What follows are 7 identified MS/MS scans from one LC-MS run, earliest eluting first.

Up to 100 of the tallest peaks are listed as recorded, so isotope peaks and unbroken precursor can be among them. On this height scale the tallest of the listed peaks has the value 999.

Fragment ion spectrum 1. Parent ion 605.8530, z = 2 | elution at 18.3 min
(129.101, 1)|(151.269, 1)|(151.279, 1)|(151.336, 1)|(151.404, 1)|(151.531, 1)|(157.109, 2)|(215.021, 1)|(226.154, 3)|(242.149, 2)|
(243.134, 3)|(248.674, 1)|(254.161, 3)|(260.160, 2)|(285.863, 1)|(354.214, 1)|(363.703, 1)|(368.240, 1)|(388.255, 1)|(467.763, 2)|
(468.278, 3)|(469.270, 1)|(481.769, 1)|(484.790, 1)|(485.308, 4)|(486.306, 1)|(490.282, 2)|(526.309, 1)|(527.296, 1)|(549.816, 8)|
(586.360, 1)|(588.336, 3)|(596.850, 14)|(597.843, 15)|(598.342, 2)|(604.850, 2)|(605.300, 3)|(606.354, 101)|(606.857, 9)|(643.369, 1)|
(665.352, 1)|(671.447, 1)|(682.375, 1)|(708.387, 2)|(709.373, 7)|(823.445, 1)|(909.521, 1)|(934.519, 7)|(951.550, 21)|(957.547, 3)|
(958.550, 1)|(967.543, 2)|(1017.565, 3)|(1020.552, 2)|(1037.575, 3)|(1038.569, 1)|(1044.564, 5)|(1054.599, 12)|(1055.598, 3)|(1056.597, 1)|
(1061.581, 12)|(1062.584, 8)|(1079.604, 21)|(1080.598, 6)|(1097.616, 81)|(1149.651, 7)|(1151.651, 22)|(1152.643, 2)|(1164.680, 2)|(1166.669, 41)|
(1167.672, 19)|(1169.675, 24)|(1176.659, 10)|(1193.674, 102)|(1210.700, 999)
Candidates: {"RPRTNTPKQL": "fairly confident"}
Molecular formula: C51H91N19O15 | Bond coverage: 7 of 9 | From protein: Nuclear receptor coactivator 3 (NCOA3, Q9Y6Q9) | Organism: Homo sapiens
Fragment ions: 242.149 (y2-H2O), 243.134 (y2-NH3), 254.161 (b2), 260.160 (y2), 363.703 (b6²⁺), 388.255 (y3), 467.763 (b8-NH3²⁺), 468.278 (y4-NH3), 485.308 (y4), 586.360 (y5), 596.850 (parent-H2O²⁺), 682.375 (y6-H2O), 708.387 (b6-H2O), 709.373 (b6-NH3), 823.445 (b7), 934.519 (b8-NH3), 951.550 (b8), 957.547 (y8), 958.550 (y8 isotope), 1037.575 (y9-NH3), 1054.599 (y9), 1055.598 (y9 isotope), 1056.597 (y9 2nd isotope), 1061.581 (b9-H2O), 1062.584 (b9-H2O isotope), 1079.604 (b9), 1210.700 (parent)

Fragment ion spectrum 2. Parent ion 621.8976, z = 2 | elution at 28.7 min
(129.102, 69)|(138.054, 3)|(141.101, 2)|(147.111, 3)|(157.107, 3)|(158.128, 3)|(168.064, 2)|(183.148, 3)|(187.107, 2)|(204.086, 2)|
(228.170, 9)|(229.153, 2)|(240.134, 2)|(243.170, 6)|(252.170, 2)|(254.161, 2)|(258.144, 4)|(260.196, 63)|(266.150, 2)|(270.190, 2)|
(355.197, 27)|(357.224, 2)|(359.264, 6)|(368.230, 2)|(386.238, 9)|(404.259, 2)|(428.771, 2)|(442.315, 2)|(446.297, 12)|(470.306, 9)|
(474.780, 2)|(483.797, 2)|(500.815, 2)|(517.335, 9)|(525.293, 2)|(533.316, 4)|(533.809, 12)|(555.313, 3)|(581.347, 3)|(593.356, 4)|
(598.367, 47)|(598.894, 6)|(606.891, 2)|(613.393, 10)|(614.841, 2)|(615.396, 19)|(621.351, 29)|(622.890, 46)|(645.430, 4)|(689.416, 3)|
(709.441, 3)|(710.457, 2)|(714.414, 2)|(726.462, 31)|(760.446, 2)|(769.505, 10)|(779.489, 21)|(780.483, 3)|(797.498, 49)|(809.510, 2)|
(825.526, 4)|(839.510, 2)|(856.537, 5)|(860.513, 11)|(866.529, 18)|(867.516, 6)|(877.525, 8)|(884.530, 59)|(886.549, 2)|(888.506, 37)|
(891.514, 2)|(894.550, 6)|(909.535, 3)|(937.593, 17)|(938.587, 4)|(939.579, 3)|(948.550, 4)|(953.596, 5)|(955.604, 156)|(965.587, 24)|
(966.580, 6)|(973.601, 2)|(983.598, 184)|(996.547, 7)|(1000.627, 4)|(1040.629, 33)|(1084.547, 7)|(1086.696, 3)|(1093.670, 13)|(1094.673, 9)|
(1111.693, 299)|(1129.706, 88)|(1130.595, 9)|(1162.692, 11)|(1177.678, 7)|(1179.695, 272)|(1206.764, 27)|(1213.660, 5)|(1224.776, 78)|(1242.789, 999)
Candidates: {"RISLQKASVKL": "confident"}
Molecular formula: C55H103N17O15 | Bond coverage: 10 of 10 | From protein: F-BAR and double SH3 domains protein 2 (FCHSD2, O94868) | Organism: Homo sapiens
Fragment ions: 240.134 (int. ASV-H2O), 243.170 (y2-NH3), 258.144 (int. ASV), 260.196 (y2), 270.190 (b2), 357.224 (b3), 359.264 (y3), 386.238 (int. KASV), 442.315 (a4), 446.297 (y4), 470.306 (b4), 517.335 (y5), 598.367 (b5), 645.430 (y6), 709.441 (b6-NH3), 726.462 (b6), 769.505 (a7), 779.489 (b7-H2O), 797.498 (b7), 856.537 (a8), 884.530 (b8), 955.604 (a9), 965.587 (b9-H2O), 973.601 (y9), 983.598 (b9), 1086.696 (y10), 1111.693 (b10), 1242.789 (parent)

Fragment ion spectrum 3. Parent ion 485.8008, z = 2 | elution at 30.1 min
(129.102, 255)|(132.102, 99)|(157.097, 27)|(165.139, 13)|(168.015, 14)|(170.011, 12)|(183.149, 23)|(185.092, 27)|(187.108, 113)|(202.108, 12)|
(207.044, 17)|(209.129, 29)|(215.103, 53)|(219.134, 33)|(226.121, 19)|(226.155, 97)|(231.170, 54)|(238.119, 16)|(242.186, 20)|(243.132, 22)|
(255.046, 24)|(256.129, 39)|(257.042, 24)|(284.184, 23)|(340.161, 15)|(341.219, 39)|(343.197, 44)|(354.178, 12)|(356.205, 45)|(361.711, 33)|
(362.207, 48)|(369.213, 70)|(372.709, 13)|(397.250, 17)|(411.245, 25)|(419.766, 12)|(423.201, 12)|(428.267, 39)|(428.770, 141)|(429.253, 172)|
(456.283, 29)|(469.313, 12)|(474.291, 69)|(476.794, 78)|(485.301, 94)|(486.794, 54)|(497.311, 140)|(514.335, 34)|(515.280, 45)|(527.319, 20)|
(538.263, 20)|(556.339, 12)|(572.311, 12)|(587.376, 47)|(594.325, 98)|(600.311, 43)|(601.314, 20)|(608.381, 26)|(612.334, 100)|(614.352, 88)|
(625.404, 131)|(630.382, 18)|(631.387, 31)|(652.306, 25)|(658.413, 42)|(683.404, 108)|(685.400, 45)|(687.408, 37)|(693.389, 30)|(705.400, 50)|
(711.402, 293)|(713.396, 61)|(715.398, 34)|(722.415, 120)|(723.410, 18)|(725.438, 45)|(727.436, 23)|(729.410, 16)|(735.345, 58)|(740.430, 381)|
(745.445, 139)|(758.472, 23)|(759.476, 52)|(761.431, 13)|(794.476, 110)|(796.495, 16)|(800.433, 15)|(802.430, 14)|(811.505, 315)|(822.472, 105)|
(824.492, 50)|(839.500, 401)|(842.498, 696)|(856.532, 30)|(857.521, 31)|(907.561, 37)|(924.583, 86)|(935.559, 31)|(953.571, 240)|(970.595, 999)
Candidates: {"KPSALKDVL": "confident"}
Molecular formula: C44H79N11O13 | Bond coverage: 8 of 8 | From protein: Alpha-tocopherol transfer protein-like (TTPAL, Q9BTX7) | Organism: Homo sapiens
Fragment ions: 132.102 (y1), 209.129 (b2-NH3), 226.155 (b2), 231.170 (y2), 238.119 (int. PSA-H2O), 256.129 (int. PSA), 343.197 (int. KDV), 361.711 (b7-H2O²⁺), 362.207 (b7-NH3²⁺), 369.213 (int. PSAL), 411.245 (b8-H2O²⁺), 456.283 (y4-H2O), 469.313 (a5), 474.291 (y4), 476.794 (parent-H2O²⁺), 497.311 (b5), 587.376 (y5), 608.381 (b6-NH3), 612.334 (int. PSALKD), 625.404 (b6), 658.413 (y6), 722.415 (b7-H2O), 727.436 (y7-H2O), 740.430 (b7), 745.445 (y7), 811.505 (a8), 822.472 (b8-NH3), 824.492 (y8-H2O), 839.500 (b8), 842.498 (y8), 970.595 (parent)

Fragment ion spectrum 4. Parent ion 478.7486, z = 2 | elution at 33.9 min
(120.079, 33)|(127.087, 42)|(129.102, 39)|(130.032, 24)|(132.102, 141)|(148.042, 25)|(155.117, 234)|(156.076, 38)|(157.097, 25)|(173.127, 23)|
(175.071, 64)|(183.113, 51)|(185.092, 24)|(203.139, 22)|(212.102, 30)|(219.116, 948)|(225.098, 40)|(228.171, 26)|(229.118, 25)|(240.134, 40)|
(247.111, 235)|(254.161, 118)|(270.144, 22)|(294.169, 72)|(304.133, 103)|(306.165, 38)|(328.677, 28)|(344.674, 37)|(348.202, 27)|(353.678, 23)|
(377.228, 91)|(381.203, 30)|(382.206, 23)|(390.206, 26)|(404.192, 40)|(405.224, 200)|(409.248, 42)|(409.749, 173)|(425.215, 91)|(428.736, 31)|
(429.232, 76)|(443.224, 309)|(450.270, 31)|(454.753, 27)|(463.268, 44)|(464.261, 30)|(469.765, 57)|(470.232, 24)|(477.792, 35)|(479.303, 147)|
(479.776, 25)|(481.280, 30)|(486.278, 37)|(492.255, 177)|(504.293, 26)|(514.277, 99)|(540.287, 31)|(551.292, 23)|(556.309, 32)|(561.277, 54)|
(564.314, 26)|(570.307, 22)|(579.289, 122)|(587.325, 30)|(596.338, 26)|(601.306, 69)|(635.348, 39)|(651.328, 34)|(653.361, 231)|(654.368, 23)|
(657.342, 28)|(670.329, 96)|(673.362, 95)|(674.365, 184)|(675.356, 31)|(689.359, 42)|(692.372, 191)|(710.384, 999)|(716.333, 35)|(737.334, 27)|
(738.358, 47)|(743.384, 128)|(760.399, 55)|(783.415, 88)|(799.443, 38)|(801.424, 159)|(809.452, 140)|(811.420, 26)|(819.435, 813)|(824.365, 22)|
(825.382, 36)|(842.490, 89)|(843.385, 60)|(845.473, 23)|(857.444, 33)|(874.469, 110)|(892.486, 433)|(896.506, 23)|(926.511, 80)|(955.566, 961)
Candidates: {"M(ox)VGPLHSSL": "confident"}
Molecular formula: C41H69N11O13S | Bond coverage: 8 of 8 | From protein: Neurogenic locus notch homolog protein 1 (NOTCH1, P46531) | Organism: Homo sapiens
Fragment ions: 132.102 (y1), 183.113 (b2-CH4SO), 219.116 (a2), 240.134 (b3-CH4SO), 247.111 (b2), 304.133 (b3), 306.165 (y3), 348.202 (int. PLH), 404.192 (b8-H2O²⁺), 405.224 (int. GPLH), 425.215 (y4-H2O), 443.224 (y4), 450.270 (b5-CH4SO), 470.232 (parent-NH3²⁺), 556.309 (y5), 587.325 (b6-CH4SO), 635.348 (y6-H2O), 651.328 (b6), 653.361 (y6), 654.368 (y6 isotope), 674.365 (b7-CH4SO), 692.372 (y7-H2O), 710.384 (y7), 738.358 (b7), 809.452 (y8)

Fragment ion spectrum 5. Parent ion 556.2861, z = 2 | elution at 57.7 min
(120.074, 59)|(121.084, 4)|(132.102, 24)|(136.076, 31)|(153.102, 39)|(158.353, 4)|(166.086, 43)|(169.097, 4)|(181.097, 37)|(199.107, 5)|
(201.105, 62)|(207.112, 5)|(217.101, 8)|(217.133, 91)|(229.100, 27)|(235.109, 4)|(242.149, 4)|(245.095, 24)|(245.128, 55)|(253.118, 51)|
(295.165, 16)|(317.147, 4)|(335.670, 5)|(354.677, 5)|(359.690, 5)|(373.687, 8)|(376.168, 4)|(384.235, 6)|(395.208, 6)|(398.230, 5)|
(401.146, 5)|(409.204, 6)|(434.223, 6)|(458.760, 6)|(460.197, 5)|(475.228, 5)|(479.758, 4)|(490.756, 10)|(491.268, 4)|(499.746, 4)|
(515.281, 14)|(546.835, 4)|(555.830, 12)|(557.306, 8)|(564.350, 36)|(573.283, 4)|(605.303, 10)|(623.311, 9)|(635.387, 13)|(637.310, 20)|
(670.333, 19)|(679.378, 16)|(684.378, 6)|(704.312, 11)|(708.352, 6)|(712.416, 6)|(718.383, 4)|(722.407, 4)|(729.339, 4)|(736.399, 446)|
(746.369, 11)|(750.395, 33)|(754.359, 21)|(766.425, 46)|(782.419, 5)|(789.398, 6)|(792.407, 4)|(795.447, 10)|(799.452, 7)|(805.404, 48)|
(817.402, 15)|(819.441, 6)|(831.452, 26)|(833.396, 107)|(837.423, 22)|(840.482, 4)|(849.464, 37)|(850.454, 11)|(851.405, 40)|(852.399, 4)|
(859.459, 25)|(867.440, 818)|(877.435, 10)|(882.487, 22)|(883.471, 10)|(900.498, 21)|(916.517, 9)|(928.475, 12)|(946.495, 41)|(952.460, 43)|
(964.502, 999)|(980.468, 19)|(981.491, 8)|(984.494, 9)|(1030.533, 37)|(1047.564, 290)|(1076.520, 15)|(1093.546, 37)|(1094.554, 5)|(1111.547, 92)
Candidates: {"FPMGDRLYI": "confident"}
Molecular formula: C52H78N12O13S | Bond coverage: 7 of 8 | From protein: Proteasome subunit beta type-3 (PSMB3, P49720) | Organism: Homo sapiens
Fragment ions: 132.102 (y1), 136.076 (immonium Y), 201.105 (int. PM-CO), 217.133 (a2), 229.100 (int. PM), 245.128 (b2), 295.165 (y2), 376.168 (b3), 401.146 (int. PMGD), 409.204 (b7²⁺), 434.223 (y7²⁺), 460.197 (int. MGDR), 564.350 (y4), 670.333 (int. PMGDRL), 679.378 (y5), 704.312 (b6), 718.383 (y6-H2O), 736.399 (y6), 817.402 (b7), 867.440 (y7), 980.468 (b8)

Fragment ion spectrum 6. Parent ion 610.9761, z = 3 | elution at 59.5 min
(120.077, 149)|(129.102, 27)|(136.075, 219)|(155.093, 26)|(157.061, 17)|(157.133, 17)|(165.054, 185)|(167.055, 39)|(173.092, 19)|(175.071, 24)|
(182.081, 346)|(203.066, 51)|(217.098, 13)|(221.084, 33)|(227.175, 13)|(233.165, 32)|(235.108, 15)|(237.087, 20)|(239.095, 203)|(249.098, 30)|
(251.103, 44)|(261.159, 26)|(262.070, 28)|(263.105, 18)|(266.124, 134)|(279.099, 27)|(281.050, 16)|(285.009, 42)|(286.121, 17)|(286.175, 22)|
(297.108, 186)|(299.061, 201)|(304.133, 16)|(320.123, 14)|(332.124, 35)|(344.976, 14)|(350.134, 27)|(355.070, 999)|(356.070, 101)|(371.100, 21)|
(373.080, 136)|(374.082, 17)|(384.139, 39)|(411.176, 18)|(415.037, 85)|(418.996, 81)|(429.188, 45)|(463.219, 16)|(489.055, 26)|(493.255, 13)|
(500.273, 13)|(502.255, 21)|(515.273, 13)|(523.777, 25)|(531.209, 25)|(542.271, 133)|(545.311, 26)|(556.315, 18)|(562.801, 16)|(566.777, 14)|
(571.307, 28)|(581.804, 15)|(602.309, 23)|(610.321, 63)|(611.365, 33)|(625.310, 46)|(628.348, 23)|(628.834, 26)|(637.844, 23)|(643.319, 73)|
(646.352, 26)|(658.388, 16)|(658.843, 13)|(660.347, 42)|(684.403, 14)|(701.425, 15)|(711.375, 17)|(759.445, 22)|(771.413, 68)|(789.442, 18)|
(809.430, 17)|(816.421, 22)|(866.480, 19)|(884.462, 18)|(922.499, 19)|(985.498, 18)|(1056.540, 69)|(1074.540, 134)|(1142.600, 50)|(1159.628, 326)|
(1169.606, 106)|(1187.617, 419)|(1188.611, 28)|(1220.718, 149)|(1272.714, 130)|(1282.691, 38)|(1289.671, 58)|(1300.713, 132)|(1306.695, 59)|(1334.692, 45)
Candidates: {"HQYITKMTAIIFSDY": "confident"}
Molecular formula: C85H127N19O24S | Bond coverage: 12 of 14 | From protein: Golgi apparatus protein 1 (GLG1, Q92896) | Organism: Homo sapiens
Fragment ions: 136.075 (immonium Y), 182.081 (y1), 249.098 (b2-NH3), 266.124 (b2), 279.099 (y2-H2O), 286.121 (int. MTA-H2O), 286.175 (int. TAI), 297.108 (y2), 304.133 (int. MTA), 332.124 (int. FSD-H2O), 350.134 (int. FSD), 384.139 (y3), 411.176 (b3-H2O), 429.188 (b3), 463.219 (int. IFSD), 493.255 (b8-H2O²⁺), 502.255 (b8²⁺), 531.209 (y4), 542.271 (b4), 625.310 (b5-H2O), 643.319 (b5), 771.413 (b6), 816.421 (b14-H2O²⁺), 985.498 (b8-H2O), 1074.540 (b9), 1159.628 (a10), 1169.606 (b10-H2O), 1187.617 (b10), 1188.611 (b10 isotope), 1272.714 (a11), 1282.691 (b11-H2O), 1300.713 (b11)

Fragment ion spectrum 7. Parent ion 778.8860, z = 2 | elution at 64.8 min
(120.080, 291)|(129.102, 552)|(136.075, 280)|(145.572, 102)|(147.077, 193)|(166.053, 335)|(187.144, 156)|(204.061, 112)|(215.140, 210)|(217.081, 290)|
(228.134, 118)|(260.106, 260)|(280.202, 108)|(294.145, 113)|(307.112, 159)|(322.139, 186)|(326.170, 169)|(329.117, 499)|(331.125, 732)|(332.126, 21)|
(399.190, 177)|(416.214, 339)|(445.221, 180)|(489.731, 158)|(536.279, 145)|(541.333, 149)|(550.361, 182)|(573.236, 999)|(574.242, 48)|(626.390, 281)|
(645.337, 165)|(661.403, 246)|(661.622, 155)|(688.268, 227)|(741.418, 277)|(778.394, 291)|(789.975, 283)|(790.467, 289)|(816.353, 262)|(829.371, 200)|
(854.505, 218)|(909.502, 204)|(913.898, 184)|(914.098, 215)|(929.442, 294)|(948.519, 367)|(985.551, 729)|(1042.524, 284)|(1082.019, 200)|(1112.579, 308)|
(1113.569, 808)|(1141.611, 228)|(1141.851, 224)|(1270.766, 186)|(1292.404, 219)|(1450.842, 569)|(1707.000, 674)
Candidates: {"TDNIALLKDPFYM(ox)": "confident"}
Molecular formula: C71H109N15O22S | Bond coverage: 10 of 12 | From protein: NAD-dependent malic enzyme, mitochondrial (ME2, P23368) | Organism: Homo sapiens
Fragment ions: 120.080 (immonium F), 136.075 (immonium Y), 166.053 (y1), 217.081 (b2), 329.117 (y2), 331.125 (b3), 332.126 (b3 isotope), 573.236 (y4), 574.242 (y4 isotope), 688.268 (y5), 741.418 (b7), 816.353 (y6), 929.442 (y7), 1042.524 (y8), 1113.569 (y9)

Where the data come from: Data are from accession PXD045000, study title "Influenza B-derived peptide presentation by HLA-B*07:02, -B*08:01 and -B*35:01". In terms of species, the sample is from Homo sapiens. Sample conditions: strain: C1R.B*07:02; material: B-lymphoblastoid cells; genotype: transfected with HLA-B*07:02; treatment: uninfected; extract: HLA class I peptides immunopurified with W6/32 antibody; fraction: pool 7. The peptides were not produced by a protease digestion step. Acquisition was done on Q Exactive.